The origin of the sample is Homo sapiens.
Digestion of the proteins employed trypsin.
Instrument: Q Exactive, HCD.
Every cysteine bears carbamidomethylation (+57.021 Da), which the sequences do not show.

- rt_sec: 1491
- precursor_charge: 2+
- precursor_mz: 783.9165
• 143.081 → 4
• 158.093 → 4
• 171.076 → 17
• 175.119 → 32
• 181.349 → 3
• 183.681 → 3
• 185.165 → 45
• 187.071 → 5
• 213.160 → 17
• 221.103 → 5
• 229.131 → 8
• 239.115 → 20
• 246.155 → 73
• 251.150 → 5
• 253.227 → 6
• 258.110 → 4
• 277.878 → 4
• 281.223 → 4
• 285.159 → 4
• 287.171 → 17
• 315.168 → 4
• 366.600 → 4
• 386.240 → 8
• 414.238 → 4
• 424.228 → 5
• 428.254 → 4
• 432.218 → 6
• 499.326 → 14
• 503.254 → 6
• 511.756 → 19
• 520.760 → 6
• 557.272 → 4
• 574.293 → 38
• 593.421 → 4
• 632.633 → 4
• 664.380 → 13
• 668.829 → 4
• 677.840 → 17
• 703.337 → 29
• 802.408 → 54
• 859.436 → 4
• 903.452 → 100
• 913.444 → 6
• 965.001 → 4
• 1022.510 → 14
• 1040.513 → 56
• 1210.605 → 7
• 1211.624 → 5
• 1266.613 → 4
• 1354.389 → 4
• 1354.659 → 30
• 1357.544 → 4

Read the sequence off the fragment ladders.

The precursor m/z of 783.9165 at charge 2+ translates to a neutral mass of 1565.818 Da.

y ladder, read from the C-terminal end, beginning with water plus a proton (19.018):
y1 175.119: +156.101 = R
y2 246.155: +71.036 = A
y 432.218: +186.063 = a gap, perhaps W, or A + D, or E + G
y 503.254: +71.036 = A
y 574.293: +71.039 = A
y 703.337: +129.044 = E
y 802.408: +99.071 = V
y 903.452: +101.044 = T
y 1040.513: +137.061 = H
y 1210.605: +170.092 = a gap, perhaps A + V, or G + L/I
y 1354.659: +144.054 = a gap, perhaps G + S
From the end of the y ladder to the whole peptide (MH+): 212.17 = a gap, perhaps L/I + V

From a start of one proton (1.007), the b ions read from the N-terminal end:
b2 213.160: +212.153 = a gap, perhaps L/I + V
b 414.238: +201.078 = a gap, perhaps N + S
b 664.380: +250.142 = a gap, perhaps H + L/I

Given the precursor mass, the b ion at 414.238 and the y ion at 1210.605 break bonds that are 57.01 apart: G
Given the precursor mass, the b ion at 414.238 and the y ion at 1040.513 break bonds that are 113.08 apart: L/I

So far the sequence reads [gap 212.153][gap 144.054]GLHTVEAA[gap 186.063]AR, with masses in place of the unread parts. Each L may be isoleucine.

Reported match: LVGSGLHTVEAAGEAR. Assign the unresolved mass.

The gap of 212.153 is LV, calculated 212.152.
The gap of 144.054 is GS, calculated 144.053.
The gap of 186.063 is GE, calculated 186.064.
The whole peptide comes to 1565.816 Da, against 1565.818 measured.

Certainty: confident
Marked peaks: 143.081 = int(AA), 158.093 = y1-NH3, 175.119 = y1, 185.165 = a2, 187.071 = int(GE), 213.160 = b2, 221.103 = int(HT-H2O), 229.131 = y2-NH3, 239.115 = int(HT), 246.155 = y2, 251.150 = int(LH), 258.110 = int(AGE), 315.168 = int(GSGL), 386.240 = a5, 414.238 = b5, 432.218 = y4, 503.254 = y5, 511.756 = y10-H2O 2+, 520.760 = y10 2+, 557.272 = y6-NH3, 574.293 = y6, 664.380 = b7, 668.829 = y14-H2O 2+, 677.840 = y14 2+, 703.337 = y7, 802.408 = y8, 903.452 = y9, 1022.510 = y10-H2O, 1040.513 = y10, 1210.605 = y12, 1354.659 = y14